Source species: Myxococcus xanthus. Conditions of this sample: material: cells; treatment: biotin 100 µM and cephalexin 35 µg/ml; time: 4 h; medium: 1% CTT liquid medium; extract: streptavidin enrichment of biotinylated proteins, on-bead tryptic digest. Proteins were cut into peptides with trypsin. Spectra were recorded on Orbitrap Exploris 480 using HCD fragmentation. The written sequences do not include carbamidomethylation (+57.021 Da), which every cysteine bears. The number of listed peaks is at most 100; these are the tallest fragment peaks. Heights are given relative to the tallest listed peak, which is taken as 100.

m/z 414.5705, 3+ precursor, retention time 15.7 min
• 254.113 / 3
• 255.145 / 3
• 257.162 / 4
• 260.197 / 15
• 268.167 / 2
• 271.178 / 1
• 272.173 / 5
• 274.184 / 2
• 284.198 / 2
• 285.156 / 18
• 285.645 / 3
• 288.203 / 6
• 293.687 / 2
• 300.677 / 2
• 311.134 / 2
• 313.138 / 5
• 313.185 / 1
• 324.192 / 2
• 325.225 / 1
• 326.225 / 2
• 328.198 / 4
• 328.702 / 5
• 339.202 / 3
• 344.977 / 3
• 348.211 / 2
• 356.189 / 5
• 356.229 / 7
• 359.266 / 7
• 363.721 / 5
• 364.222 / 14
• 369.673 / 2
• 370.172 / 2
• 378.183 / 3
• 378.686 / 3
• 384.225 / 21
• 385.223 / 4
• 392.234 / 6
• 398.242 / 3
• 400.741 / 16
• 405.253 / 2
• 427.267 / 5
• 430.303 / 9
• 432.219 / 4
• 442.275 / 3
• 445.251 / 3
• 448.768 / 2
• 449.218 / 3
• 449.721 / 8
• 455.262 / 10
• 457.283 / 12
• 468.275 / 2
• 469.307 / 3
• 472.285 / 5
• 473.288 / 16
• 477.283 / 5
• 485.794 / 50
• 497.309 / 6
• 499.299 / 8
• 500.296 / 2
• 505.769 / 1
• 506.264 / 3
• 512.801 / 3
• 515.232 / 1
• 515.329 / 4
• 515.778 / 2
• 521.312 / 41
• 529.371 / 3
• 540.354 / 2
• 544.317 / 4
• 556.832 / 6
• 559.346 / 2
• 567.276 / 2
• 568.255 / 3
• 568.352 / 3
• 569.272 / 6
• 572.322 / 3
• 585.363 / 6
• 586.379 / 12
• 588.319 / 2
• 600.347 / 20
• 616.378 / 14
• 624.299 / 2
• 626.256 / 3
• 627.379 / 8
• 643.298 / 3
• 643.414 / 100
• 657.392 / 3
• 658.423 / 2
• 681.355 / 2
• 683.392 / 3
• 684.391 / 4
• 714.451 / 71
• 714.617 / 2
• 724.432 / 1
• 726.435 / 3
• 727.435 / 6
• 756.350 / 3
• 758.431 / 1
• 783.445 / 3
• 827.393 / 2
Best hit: EAAGIRENLIR, probability 99%
Mods: none
Formula: C52H92N18O17
Calculated mass: 1240.6888 Da
Error: +0.7 ppm
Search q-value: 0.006
Explained peaks:
| m/z | ion |
|---|---|
| 288.203 | y2 +IR |
| 515.329 | y4 +NL |
| 400.741 | y6 2+ +RE |
| 457.283 | y7 2+ +I |
| 485.794 | y8 2+ +G |
| 521.312 | y9 2+ +A |
| 556.832 | y10 2+ +A |
| 271.178 | y2-NH3 |
| 783.445 | y6-NH3 |
| 448.768 | y7-NH3 2+ |
| 477.283 | y8-NH3 2+ |
| 512.801 | y9-NH3 2+ |
| 254.113 | b3-H2O |
| 311.134 | b4-H2O |
| 313.185 | int AAGI |
Probable second peptide in the scan: LAGGVAVIK (2+, m/z 414.27): y2 260.197, y3 359.266, b5 398.242, y4 430.303, y5 529.371, y7 643.414, y8 714.451